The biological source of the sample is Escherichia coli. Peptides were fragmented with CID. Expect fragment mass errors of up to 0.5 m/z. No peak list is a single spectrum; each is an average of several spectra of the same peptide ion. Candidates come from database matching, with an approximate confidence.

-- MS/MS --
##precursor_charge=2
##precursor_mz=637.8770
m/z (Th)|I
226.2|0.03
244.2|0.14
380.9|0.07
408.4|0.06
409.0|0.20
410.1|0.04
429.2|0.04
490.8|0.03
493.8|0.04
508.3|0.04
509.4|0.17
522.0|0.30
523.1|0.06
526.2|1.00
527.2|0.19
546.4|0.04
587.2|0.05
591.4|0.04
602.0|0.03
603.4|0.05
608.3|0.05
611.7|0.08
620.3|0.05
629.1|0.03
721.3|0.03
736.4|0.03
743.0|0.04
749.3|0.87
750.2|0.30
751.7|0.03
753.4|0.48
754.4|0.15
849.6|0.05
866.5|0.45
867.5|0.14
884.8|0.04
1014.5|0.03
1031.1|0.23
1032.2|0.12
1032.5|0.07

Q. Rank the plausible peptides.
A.
1. Q[Gln->pyro-Glu]ALILNLPGQPK (prob. 0.99)

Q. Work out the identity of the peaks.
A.
| m/z | ion |
|---|---|
| 226.2 | y2-H2O+ |
| 244.2 | y2+ |
| 409.0 | b4+ |
| 410.1 | b4+ isotope |
| 429.2 | y4+ |
| 508.3 | y5-H2O+ |
| 522.0 | b5+ |
| 523.1 | b5+ isotope |
| 526.2 | y5+ |
| 527.2 | y5+ isotope |
| 608.3 | a6+ |
| 721.3 | a7+ |
| 736.4 | y7-NH3+ |
| 749.3 | b7+ |
| 750.2 | b7+ isotope |
| 753.4 | y7+ |
| 754.4 | y7+ isotope |
| 866.5 | y8+ |
| 867.5 | y8+ isotope |
| 1014.5 | b10-NH3+ |